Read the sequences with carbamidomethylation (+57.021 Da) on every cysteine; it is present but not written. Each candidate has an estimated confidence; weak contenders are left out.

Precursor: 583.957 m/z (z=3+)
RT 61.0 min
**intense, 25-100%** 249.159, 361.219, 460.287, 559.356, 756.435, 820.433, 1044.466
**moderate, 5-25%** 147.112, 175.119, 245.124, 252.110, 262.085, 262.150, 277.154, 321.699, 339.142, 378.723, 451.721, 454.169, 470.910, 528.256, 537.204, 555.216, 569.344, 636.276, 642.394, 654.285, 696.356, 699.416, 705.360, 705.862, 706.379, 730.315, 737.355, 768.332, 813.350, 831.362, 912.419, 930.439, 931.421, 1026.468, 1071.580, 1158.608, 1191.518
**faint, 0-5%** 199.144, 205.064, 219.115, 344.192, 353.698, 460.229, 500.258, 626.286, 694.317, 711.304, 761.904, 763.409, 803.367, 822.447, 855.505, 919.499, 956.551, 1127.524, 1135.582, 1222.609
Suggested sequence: YIGGHSDTVGGM(ox)VVVSR (confident)
Calculated mass: 1748.8516 Da
Backbone bonds with an ion: 13 of 16
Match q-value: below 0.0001
Protein's organism: Bdellovibrio bacteriovorus
Interpreted peaks:
m/z 175.119: y1
m/z 262.150: y2
m/z 361.219: y3
m/z 460.287: y4
m/z 559.356: y5
m/z 353.698: y6 2+
m/z 763.409: y7
m/z 820.433: y8
m/z 919.499: y9
m/z 1135.582: y11
m/z 1222.609: y12
m/z 737.355: y15 2+
m/z 277.154: b2
m/z 528.256: b5
m/z 730.315: b7
m/z 831.362: b8
m/z 930.439: b9
m/z 1044.466: b11
m/z 1191.518: b12
m/z 245.124: y2-NH3
m/z 344.192: y3-NH3
m/z 642.394: y6-CH4SO
m/z 321.699: y6-CH4SO 2+
m/z 699.416: y7-CH4SO
m/z 756.435: y8-CH4SO
m/z 855.505: y9-CH4SO
m/z 956.551: y10-CH4SO
m/z 1071.580: y11-CH4SO
m/z 1158.608: y12-CH4SO
m/z 705.360: y15-CH4SO 2+
m/z 813.350: b8-H2O
m/z 912.419: b9-H2O
m/z 1026.468: b11-H2O
m/z 249.159: a2
m/z 500.258: a5
m/z 803.367: a8
m/z 199.144: VV internal
m/z 205.064: GM(ox) internal
m/z 252.110: GGH internal
m/z 262.085: GGM(ox) internal
m/z 339.142: GGHS internal
m/z 705.862: y15-CH4SO 2+ 13C

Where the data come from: Experimental condition: organism: Bdellovibrio bacteriovorus; material: cells; extract: whole cell extract; method: Q Exactive, HCD, 120 min gradient. Enzyme used for proteolysis: trypsin. Fragmentation by HCD.